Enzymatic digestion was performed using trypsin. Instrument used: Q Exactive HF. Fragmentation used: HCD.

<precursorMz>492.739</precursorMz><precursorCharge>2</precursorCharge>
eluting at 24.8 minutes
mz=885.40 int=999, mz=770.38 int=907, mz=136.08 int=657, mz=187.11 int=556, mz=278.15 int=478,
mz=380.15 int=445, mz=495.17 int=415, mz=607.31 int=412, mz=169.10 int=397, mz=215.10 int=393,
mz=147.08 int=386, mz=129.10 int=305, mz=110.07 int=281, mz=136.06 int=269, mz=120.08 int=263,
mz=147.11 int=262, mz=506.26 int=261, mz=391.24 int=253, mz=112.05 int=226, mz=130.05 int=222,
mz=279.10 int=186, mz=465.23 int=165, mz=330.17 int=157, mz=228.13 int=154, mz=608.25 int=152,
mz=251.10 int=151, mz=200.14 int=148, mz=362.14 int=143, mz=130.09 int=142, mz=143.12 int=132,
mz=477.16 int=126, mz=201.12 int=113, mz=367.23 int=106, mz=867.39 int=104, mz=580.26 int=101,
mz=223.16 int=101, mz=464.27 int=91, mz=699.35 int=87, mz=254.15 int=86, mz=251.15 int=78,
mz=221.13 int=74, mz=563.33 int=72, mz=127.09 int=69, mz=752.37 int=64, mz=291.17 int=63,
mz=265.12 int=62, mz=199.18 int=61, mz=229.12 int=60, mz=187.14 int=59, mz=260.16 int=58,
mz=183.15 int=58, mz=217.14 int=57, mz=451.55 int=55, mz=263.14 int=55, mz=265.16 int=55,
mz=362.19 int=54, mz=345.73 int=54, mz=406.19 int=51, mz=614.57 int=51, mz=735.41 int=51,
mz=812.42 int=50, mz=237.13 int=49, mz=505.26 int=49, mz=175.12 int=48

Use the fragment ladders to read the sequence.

Converting the precursor at m/z 492.739 (2+) to neutral mass gives 983.463 Da.

For the y series, read from the C-terminus and start from water plus a proton (19.018):
y1 147.11: +128.09 = K
y2 278.15: +131.04 = M
y3 391.24: +113.09 = L/I
y4 506.26: +115.02 = D
y5 607.31: +101.05 = T
y6 770.38: +163.07 = Y
y7 885.40: +115.02 = D
From the end of the y ladder to the whole peptide (MH+): 99.07 = V

Peptide: VDYTDIMK | calculated mass: 983.463 Da. These steps cannot tell L from I.

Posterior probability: 99%
Marked peaks: 129.10 y1-H2O, 130.09 y1-NH3, 136.08 imm. Y, 147.11 y1, 187.11 a2, 201.12 int(DI-CO), 215.10 b2, 229.12 int(DI), 237.13 int(YT-CO), 251.10 int(DY-CO), 265.12 int(YT), 278.15 y2, 279.10 int(DY), 330.17 int(TDI), 362.14 int(DYT-H2O), 380.15 int(DYT), 391.24 y3, 495.17 int(DYTD), 506.26 y4, 607.31 y5, 752.37 y6-H2O, 770.38 y6, 867.39 y7-H2O, 885.40 y7